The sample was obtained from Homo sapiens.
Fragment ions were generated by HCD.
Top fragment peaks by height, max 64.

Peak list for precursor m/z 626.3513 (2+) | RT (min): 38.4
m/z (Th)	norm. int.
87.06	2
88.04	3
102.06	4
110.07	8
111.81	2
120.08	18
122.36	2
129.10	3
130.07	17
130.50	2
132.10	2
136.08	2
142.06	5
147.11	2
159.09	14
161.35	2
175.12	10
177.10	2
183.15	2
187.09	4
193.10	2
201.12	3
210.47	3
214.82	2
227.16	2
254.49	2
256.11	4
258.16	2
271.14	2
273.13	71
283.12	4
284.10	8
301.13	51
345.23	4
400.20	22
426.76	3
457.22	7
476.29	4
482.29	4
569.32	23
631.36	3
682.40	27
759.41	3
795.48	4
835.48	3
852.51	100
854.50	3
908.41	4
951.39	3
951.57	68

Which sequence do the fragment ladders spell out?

The precursor ion (m/z 626.3513, charge 2+) has a neutral mass of 1250.688 Da.

Starting from water plus a proton (19.018), the y series reads from the C-terminus:
y1 175.12: +156.10 = R
y3 345.23: +170.11 = possibly A + V, or G + L/I
y4 482.29: +137.06 = H
y5 569.32: +87.03 = S
y6 682.40: +113.08 = L/I
y7 795.48: +113.08 = L/I
y8 852.51: +57.03 = G
y9 951.57: +99.06 = V
MH+ - last y ion: 300.13 = possibly H + Y, or N + W

b-ion ladder, read starting at the N-terminus, from a single proton (1.007):
b2 301.13: +300.12 = possibly H + Y, or N + W
b3 400.20: +99.07 = V
b4 457.22: +57.02 = G

Combined: <300.12>VGLLSH<170.11>R. These steps give only the mass of each gap. Mass does not tell L from I, so L stands for either.

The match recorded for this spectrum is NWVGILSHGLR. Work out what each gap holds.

300.12: NW, 300.122 by calculation
170.11: GL, 170.106 by calculation
The whole peptide comes to 1250.688 Da, against 1250.688 measured.

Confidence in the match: 0.99
Peak labels:
852.51: y8
273.13: a2
951.57: y9
301.13: b2
682.40: y6
569.32: y5
400.20: b3
159.09: imm(W)
175.12: y1
284.10: b2-NH3
110.07: imm(H)
457.22: b4
795.48: y7
283.12: b2-H2O
476.29: y9++
345.23: y3
482.29: y4
835.48: y8-NH3
201.12: int(LS)
426.76: y8++
87.06: a1